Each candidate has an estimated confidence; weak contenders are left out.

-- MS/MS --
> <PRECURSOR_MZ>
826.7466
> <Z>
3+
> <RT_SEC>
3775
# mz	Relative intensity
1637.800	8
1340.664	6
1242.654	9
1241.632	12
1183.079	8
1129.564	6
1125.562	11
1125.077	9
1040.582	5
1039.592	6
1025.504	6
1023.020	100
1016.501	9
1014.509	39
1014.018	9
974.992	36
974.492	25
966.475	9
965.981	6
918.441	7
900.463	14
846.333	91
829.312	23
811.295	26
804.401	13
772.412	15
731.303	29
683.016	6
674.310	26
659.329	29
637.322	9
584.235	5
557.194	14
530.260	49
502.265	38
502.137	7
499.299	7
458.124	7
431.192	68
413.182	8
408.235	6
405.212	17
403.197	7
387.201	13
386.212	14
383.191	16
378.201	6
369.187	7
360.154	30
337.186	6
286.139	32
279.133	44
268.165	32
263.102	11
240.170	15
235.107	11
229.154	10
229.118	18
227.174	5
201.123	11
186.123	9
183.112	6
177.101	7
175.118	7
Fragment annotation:
y(1) 175.118
y(3) 386.212
y(4) 499.299
y(5) 659.329
y(6) 772.412
y(7) 900.463
y(8) 1014.509
y(10) 1241.632
y(14) 1637.800
y(17)(2+) 974.492
y(18)(2+) 1023.020
y(20)(2+) 1125.077
b(2) 229.118
b(3) 286.139
b(5) 530.260
y(3)-NH3 369.187
y(6)-NH3(2+) 378.201
y(17)-NH3(2+) 965.981
y(18)-H2O(2+) 1014.018
a(2) 201.123
a(5) 502.265
PPGR internal 408.235
y(17)-NH3(2+) 13C 966.475
y(17)(2+) 13C 974.992
Putative peptide: LDGFPPGRPSPDNLNQIC[Carbamidomethyl]LPNR picked at isotope +1
Certainty: very low, 25%
Alternatives: another sequence or form, moderate, 75%

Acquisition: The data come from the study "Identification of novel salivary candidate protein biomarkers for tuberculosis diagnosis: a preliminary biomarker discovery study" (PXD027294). Sample organism: Homo sapiens. Conditions of this sample: material: saliva. Digest: trypsin. Which instrument and fragmentation? Q Exactive and HCD.